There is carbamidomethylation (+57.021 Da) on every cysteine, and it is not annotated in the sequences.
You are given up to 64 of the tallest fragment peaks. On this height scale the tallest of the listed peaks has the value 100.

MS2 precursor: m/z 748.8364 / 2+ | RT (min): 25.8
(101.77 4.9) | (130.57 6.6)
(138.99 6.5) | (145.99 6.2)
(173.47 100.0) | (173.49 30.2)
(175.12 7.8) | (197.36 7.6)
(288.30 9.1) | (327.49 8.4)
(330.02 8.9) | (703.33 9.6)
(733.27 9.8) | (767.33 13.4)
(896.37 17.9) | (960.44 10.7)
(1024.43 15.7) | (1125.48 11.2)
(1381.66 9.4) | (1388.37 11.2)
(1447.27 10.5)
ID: GSLNTQEDTQTM(ox)R [good, 90%]
Chemical formula: C57H97N19O26S
Share of listed intensity explained: 27%
Cleavages seen: 5 of 12
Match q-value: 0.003
Neutral mass: 1495.658 Da
Matched peaks:
(101.77 4.9) = unassigned | (130.57 6.6) = unassigned
(138.99 6.5) = unassigned | (145.99 6.2) = unassigned
(173.47 100.0) = unassigned | (173.49 30.2) = unassigned
(175.12 7.8) = y1 | (197.36 7.6) = unassigned
(288.30 9.1) = unassigned | (327.49 8.4) = unassigned
(330.02 8.9) = unassigned | (703.33 9.6) = y6-CH4SO
(733.27 9.8) = unassigned | (767.33 13.4) = y6
(896.37 17.9) = y7 | (960.44 10.7) = y8-CH4SO
(1024.43 15.7) = y8 | (1125.48 11.2) = y9
(1381.66 9.4) = unassigned | (1388.37 11.2) = unassigned
(1447.27 10.5) = unassigned

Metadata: Sample species: Labeo rohita. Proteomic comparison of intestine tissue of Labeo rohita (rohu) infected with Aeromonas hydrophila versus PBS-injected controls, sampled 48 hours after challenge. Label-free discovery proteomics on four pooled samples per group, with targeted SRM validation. Conditions of this sample: material: intestine tissue; treatment: vehicle (PBS injection); time: 48 hours post infection. The proteins had been digested by trypsin. Instrument = Orbitrap Fusion; fragmentation = HCD.